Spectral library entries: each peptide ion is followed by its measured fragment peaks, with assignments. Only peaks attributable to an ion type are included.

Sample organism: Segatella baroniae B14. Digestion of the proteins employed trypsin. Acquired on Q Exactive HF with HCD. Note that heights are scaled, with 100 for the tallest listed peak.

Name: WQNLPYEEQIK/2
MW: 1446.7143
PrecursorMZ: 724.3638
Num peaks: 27
101.071 4 immonium Q
129.102 10 y1-H2O
130.086 7 y1-NH3
136.076 11 immonium Y
147.113 12 y1
159.092 66 immonium W
298.117 30 b2-NH3
315.144 39 b2
388.255 6 y3
390.166 9 internal PYE
412.159 9 b3-NH3
429.187 23 b3
453.731 7 y7(2+)
514.279 4 a4
517.299 12 y4
519.207 11 internal PYEE
542.273 5 b4
646.342 9 y5
647.263 18 internal PYEEQ
760.350 13 internal PYEEQI
809.406 7 y6
889.438 4 y7-NH3
906.456 100 y7
1019.538 12 y8
1116.547 5 y9-NH3
1133.583 32 y9
1244.614 12 y10-NH3
Estimated probability: 99%

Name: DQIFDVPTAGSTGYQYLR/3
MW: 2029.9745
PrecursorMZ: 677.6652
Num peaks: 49
171.112 13 internal PT-CO
175.119 16 y1
181.097 16 internal PT-H2O
197.128 5 internal VP
199.107 10 internal PT
216.099 5 a2
226.082 13 b2-H2O
227.066 20 b2-NH3
233.164 5 internal IF-CO
235.108 7 internal FD-CO
242.148 4 internal QI
244.092 100 b2
252.134 9 internal PTA-H2O
261.159 7 internal IF
263.102 15 internal FD
270.145 7 internal PTA
288.203 5 y2
292.130 4 internal YQ
312.155 6 internal DVP
322.141 4 internal TGY
327.166 7 internal PTAG
357.177 24 b3
376.185 26 internal IFD
434.237 4 y3-NH3
451.267 19 y3
487.223 5 b4-NH3
562.293 5 y4-NH3
579.326 23 y4
619.269 10 b5
648.324 9 y12-H2O(2+)
657.328 10 y12(2+)
690.344 7 a6
700.327 4 b6-H2O
701.318 6 b6-NH3
718.334 17 b6
742.390 30 y5
799.408 83 y6
900.456 42 y7
916.451 4 b8
987.489 26 b9
1026.494 7 b10-H2O
1044.510 68 b10
1097.538 7 y10-H2O
1115.549 38 y10
1198.578 5 y11-H2O
1216.593 22 y11
1295.642 20 y12-H2O
1296.625 11 y12-NH3
1313.647 29 y12
Estimated probability: 99%

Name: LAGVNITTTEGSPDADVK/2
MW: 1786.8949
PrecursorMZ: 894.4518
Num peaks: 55
129.102 16 y1-H2O
130.086 3 y1-NH3
147.113 5 y1
157.097 4 internal GV
157.133 8 a2
185.128 16 b2
200.139 11 internal NI-CO
214.118 5 internal VN
228.134 11 internal NI
242.149 34 b3
246.181 12 y2
271.140 16 internal GVN
284.124 2 internal PDA
311.171 5 internal NIT-H2O
313.223 30 a4
329.181 4 internal NIT
341.218 13 b4
342.177 9 internal AGVN
361.207 6 y3
384.224 7 internal GVNI
399.150 16 internal PDAD
427.266 10 a5
432.244 16 y4
437.248 2 b5-H2O
438.234 21 b5-NH3
455.260 23 b5
498.219 5 internal PDADV
540.351 9 a6
547.271 2 y5
550.337 2 b6-H2O
551.319 9 b6-NH3
568.345 15 b6
626.316 4 y6-H2O
644.324 49 y6
651.382 4 b7-H2O
652.369 5 b7-NH3
669.392 5 b7
731.356 12 y7
752.434 2 b8-H2O
770.368 2 y8-H2O
788.377 41 y8
899.409 5 y9-H2O
917.420 21 y9
1000.460 3 y10-H2O
1018.467 35 y10
1101.505 4 y11-H2O
1119.515 47 y11
1202.547 10 y12-H2O
1220.562 100 y12
1315.636 2 y13-H2O
1333.646 21 y13
1429.681 3 y14-H2O
1430.667 4 y14-NH3
1447.690 35 y14
1603.780 3 y16
Estimated probability: 99%

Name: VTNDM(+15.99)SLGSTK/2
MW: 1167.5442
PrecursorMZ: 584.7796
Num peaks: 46
84.081 14 immonium K-NH3
87.056 17 immonium N
88.040 13 immonium D
129.102 19 y1-H2O
130.086 16 y1-NH3
147.113 35 y1
173.128 100 a2
183.113 14 b2-H2O
198.087 6 internal TN-H2O
201.123 56 b2
202.082 5 internal ND-CO
216.098 17 internal TN
230.077 9 internal ND
248.160 16 y2
297.156 8 b3-H2O
331.125 12 internal TND
335.193 21 y3
374.203 9 y4-H2O
392.214 64 y4
427.701 7 y8(2+)
430.193 6 b4
452.722 6 y9-CH4SO(2+)
484.720 11 y9(2+)
503.243 6 y10-CH4SO(2+)
505.298 34 y5
526.239 10 y10-H2O(2+)
526.731 14 y10-NH3(2+)
535.246 23 y10(2+)
574.319 11 y6-H2O
575.774 6 parent-H2O(2+)
576.266 5 parent-NH3(2+)
592.331 59 y6
675.367 21 y7-CH4SO
722.334 9 y7-NH3
739.366 44 y7
790.396 32 y8-CH4SO
836.387 6 y8-H2O
837.367 16 y8-NH3
854.391 80 y8
904.437 72 y9-CH4SO
950.425 6 y9-H2O
951.411 12 y9-NH3
968.436 88 y9
1005.483 23 y10-CH4SO
1052.466 12 y10-NH3
1069.482 31 y10
Estimated probability: 99%

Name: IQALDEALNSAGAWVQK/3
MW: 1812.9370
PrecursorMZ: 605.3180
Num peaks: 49
129.102 9 y1-H2O
130.087 7 y1-NH3
131.081 5 internal SA-CO
147.113 13 y1
157.134 8 internal AL-CO
159.077 4 internal SA
159.092 26 immonium W
184.071 6 internal NS-H2O
185.128 7 internal AL
200.103 4 internal QA
202.082 6 internal NS
225.123 11 b2-NH3
228.134 14 internal LN
229.117 8 internal LD
242.150 31 b2
245.077 14 internal DE
257.161 15 y2-H2O
258.143 21 y2-NH3
275.171 20 y2
296.160 5 b3-NH3
300.156 8 internal ALD
313.187 32 b3
315.143 16 internal GAW
316.113 22 internal DEA
374.240 26 y3
414.213 13 internal WVQ
426.272 7 b4
428.214 8 internal QALD
429.198 19 internal ALDE
472.239 5 y9-NH3(2+)
485.254 5 internal AWVQ
523.291 4 b5-H2O
543.297 5 y4-NH3
560.322 25 y4
631.357 12 y5
652.330 4 b6-H2O
670.341 21 b6
688.378 100 y6
713.383 7 a7
723.365 12 b7-H2O
741.378 47 b7
759.418 44 y7
828.442 4 y8-H2O
846.447 38 y8
854.460 8 b8
942.477 9 y9-H2O
943.467 16 y9-NH3
960.491 28 y9
1056.548 6 y10-NH3
Estimated probability: 99%

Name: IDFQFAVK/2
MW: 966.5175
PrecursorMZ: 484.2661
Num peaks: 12
72.081 2 immonium V
84.081 1 immonium K-NH3
86.097 100 immonium L/I
120.081 4 immonium F
129.102 2 y1-H2O
130.086 1 y1-NH3
147.112 3 y1
201.123 3 a2
229.118 3 b2
317.218 1 y3
464.287 2 y4
739.413 2 y6
Estimated probability: 98%